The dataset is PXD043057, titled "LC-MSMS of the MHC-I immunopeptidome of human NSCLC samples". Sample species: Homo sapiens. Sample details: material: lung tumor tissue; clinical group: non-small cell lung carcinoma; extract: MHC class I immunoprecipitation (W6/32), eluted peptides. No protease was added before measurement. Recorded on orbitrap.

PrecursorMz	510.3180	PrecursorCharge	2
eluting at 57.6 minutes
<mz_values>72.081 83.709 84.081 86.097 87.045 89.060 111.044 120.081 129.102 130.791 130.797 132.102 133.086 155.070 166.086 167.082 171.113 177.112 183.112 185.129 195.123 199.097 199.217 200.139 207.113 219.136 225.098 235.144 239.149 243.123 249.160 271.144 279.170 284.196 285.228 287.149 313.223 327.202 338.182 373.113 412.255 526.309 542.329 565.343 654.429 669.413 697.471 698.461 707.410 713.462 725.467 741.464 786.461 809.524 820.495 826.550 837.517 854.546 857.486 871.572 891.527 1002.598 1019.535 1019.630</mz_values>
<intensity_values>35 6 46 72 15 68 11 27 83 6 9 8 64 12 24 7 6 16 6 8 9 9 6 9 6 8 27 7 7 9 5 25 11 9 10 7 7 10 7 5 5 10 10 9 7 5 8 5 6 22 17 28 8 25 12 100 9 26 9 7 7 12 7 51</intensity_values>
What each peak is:
- V immonium, 72.081
- K-NH3 immonium, 84.081
- L/I immonium, 86.097
- F immonium, 120.081
- y1, 166.086
- b2-NH3, 183.112
- b2, 200.139
- y2, 279.170
- a3, 285.228
- b3, 313.223
- int. NVL, 327.202
- y6, 707.410
- a7, 713.462
- b7, 741.464
- y7, 820.495
- a8, 826.550
- b8-NH3, 837.517
- b8, 854.546
- y8, 891.527
- prec, 1019.630
Best candidate: KAISKNVLF (high)
Formula: C48H82N12O12
Mass error: +3.9 ppm
Intensity explained: 46%
Cleavages seen: 5 of 8
Protein: cAMP-dependent protein kinase type I-beta regulatory subunit (PRKAR1B, P31321)
Protein positions: 130-138
Protein's organism: Homo sapiens
Stretches of unproven order: S4-V7